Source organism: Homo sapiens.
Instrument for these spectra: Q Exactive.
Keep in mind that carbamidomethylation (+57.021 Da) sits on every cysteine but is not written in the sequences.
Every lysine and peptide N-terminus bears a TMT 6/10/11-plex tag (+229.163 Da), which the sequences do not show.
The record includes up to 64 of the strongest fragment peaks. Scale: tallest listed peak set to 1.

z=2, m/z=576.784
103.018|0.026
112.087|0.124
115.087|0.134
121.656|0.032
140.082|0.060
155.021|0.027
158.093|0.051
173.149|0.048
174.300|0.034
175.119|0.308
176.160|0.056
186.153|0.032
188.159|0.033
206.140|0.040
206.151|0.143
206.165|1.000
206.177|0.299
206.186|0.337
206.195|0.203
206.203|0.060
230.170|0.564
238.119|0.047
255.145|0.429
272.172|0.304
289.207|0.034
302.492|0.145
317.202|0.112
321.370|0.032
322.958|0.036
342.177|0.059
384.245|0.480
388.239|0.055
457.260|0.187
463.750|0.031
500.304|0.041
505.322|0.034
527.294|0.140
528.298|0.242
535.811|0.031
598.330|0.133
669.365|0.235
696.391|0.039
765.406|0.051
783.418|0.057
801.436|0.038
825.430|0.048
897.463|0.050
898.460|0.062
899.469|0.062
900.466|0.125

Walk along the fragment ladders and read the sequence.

Neutral precursor mass: 1151.553 Da, from m/z 576.784 at charge 2+.

The y series goes from the C-terminus, and its starting value is water plus a proton (19.018):
y1 175.119: +156.101 = R
y2 272.172: +97.053 = P
y(n) 527.294: +255.122 = a gap (residues unknown)
y(n) 598.330: +71.036 = A
Delta (MH+ - last y): 554.23 = a gap (residues unknown)

b series, N-terminal end first, starting from the mass of a proton (1.007):
b1 317.202: +316.195 = S with the terminal +229.16
b2 388.239: +71.037 = A

b 388.239 plus y 598.330 differs from the neutral mass plus two protons by 167.00 = S(+79.97)

Sequence with mass gaps: SAS(+79.97)A[255.122 Da]PR.

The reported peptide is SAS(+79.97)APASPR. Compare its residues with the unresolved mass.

Gap 255.122 -> PAS (255.122)
Whole peptide: calculated 1151.554 Da, measured 1151.553.

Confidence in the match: firm, 99%
Fragment matches:
175.119,y1
272.172,y2
527.294,y5
598.330,y6
317.202,b1
388.239,b2
158.093,y1-NH3
255.145,y2-NH3
342.177,y3-NH3
457.260,b3-H3PO4
528.298,b4-H3PO4
696.391,b6-H3PO4
783.418,b7-H3PO4
289.207,a1
112.087,immonium R-NH3
230.170,intact tag